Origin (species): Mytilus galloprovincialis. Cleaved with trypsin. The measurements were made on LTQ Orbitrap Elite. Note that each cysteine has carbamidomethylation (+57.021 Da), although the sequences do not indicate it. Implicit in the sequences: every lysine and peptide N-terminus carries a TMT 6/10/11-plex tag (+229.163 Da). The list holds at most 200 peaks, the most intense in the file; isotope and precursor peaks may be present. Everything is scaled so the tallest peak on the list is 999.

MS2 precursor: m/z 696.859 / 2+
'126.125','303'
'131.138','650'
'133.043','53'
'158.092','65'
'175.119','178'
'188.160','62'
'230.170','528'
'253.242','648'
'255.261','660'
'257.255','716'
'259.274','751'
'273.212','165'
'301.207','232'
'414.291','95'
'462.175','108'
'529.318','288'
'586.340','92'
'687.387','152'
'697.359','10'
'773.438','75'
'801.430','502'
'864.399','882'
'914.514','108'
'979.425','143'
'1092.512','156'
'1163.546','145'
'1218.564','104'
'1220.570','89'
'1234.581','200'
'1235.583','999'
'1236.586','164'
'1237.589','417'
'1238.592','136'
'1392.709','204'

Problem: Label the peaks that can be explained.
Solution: 175.119 -> y1 +R, 864.399 -> y8, 979.425 -> y9 +D, 1092.512 -> y10 +L, 301.207 -> b1 +A, 414.291 -> b2 +L, 529.318 -> b3 +D, 586.340 -> b4 +G, 687.387 -> b5 +T, 801.430 -> b6 +N, 914.514 -> b7 +L, 158.092 -> y1-NH3, 462.175 -> y4-NH3, 273.212 -> a1, 773.438 -> a6, 1392.709 -> parent, 133.043 -> imm C(cam), 230.170 -> tag ion, 126.125 -> reporter, 131.138 -> reporter

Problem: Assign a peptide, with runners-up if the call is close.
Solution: ALDGTNLCGSR
Confidence: very high
Alternative assignments: none in contention

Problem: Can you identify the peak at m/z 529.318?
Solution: For m/z 529.318, the assignment is b3: the first 3 residues (ALD), charge 1+.

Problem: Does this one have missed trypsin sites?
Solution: None.